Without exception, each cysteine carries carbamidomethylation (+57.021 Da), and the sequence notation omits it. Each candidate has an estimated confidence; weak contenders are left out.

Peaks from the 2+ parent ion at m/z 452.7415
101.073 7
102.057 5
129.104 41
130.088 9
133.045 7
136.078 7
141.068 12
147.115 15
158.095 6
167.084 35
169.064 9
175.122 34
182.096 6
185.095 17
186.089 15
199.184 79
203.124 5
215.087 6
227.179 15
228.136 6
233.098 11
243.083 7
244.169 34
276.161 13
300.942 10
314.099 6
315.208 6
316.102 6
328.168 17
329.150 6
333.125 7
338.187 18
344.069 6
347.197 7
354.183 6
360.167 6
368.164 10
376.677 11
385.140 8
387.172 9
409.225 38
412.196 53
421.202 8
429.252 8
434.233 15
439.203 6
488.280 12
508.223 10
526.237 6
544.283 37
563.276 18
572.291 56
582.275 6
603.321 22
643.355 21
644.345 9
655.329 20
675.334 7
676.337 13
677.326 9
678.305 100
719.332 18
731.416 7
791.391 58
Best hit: ILDQ[Deamidated]SAEK - 99%
Modifications: deamidation on Q4; Formula: C38H65N9O16; Monoisotopic mass: 903.4549 Da; Error: +14.9 ppm; Matched intensity: 34%; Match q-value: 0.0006
Peak labels: 102.057 is imm. E, 129.104 is y_1-H2O, 130.088 is y_1-NH3, 147.115 is y_1, 199.184 is a_2, 227.179 is b_2, 276.161 is y_2, 347.197 is y_3, 434.233 is y_4, 563.276 is y_5, 678.305 is y_6, 791.391 is y_7

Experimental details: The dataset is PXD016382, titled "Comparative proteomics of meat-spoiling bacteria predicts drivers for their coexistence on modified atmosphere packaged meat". Recorded for this sample: material: bacterial cells; medium: meat simulation medium; time: exponential growth phase. Protease for the digest: trypsin. Instrument: Q Exactive HF-X, HCD.